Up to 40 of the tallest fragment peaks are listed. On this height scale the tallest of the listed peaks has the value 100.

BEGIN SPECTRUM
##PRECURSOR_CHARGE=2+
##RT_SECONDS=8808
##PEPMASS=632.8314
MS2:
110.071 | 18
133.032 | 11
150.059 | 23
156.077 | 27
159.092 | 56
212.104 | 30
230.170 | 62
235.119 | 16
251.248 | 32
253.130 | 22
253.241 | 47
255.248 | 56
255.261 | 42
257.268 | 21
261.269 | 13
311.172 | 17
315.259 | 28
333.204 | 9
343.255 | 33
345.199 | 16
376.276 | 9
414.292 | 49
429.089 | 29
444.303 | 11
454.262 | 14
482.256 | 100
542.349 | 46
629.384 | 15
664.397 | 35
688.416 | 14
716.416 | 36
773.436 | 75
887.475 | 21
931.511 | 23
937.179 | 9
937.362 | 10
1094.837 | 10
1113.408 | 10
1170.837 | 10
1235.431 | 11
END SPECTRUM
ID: (+229.16)-LAQSSGWGVM (high)
Calculated mass: 1263.6484 Da; Mass error: -0.2 ppm; Explained intensity: 39%; Cleavages seen: 7 of 9; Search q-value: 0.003; Termini: one end was not made by the enzyme; Order not shown by the fragments: W7-V9
Peak annotations: 773.436 b6, 230.170 tag ion, 159.092 imm W, 414.292 b2, 542.349 b3, 716.416 b5, 343.255 b1, 315.259 a1, 150.059 y1, 629.384 b4, 688.416 a5

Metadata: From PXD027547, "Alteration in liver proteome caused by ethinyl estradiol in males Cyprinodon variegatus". Species of origin: Cyprinodon variegatus. Experimental condition: run type: fraction series; material: liver; sex: male; TMT mix: 5 ethinyl estradiol 100 ng/L pools and 5 solvent control (DMSO) pools; time: 7 days exposure. Digestion was done with trypsin. The spectra were recorded on LTQ Orbitrap Elite.